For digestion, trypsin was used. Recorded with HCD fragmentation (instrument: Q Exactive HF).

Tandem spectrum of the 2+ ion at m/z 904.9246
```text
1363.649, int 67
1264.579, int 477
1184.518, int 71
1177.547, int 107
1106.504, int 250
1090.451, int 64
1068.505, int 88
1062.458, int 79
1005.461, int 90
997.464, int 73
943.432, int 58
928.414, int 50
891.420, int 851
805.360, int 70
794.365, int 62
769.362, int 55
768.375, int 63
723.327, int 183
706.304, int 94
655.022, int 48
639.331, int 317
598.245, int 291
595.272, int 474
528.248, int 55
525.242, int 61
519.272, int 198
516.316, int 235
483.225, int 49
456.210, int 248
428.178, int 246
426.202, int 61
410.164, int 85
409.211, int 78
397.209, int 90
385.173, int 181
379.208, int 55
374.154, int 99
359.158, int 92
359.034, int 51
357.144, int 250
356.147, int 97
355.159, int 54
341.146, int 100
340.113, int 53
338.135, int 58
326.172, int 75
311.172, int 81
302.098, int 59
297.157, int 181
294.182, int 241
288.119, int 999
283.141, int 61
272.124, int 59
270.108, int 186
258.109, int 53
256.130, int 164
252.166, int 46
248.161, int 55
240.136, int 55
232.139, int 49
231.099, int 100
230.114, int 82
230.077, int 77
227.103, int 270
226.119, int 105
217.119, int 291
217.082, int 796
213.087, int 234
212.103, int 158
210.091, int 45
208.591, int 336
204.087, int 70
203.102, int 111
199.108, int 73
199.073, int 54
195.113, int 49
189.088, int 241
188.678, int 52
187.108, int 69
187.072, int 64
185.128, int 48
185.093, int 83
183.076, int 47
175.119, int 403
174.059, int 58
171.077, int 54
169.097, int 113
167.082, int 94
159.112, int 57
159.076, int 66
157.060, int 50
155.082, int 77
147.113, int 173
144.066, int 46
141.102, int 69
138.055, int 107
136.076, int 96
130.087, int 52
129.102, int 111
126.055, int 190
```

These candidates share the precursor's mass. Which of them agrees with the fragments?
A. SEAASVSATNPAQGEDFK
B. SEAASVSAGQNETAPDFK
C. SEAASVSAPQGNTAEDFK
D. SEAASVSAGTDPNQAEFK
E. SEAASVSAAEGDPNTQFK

It's A: SEAASVSATNPAQGEDFK. In terms of matched b and y ions, the counts are 15 for A, 11 for B, 10 for C, 10 for D and 9 for E.

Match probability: 99%
Annotated peaks: y1-H2O = 129.102; y1-NH3 = 130.087; internal-PA-CO = 141.102; y1 = 147.113; internal-AS = 159.076; internal-SV-CO = 159.112; internal-PA = 169.097; internal-GE = 187.072; internal-SV = 187.108; a2 = 189.088; b2-H2O = 199.073; internal-NP = 212.103; b2 = 217.082; internal-AAS = 230.114; b3-H2O = 270.108; internal-EAA = 272.124; internal-NPA = 283.141; b3 = 288.119; y2 = 294.182; internal-PAQ = 297.157; internal-GED = 302.098; b4-H2O = 341.146; b4 = 359.158; y3 = 409.211; b5-H2O = 428.178; y5 = 595.272; internal-PAQGED = 598.245; y6-NH3 = 706.304; y6 = 723.327; y7 = 794.365; y8 = 891.420; b11-H2O = 997.464; y9 = 1005.461; b12-H2O = 1068.505; y10 = 1106.504; y11 = 1177.547; y12 = 1264.579; y13 = 1363.649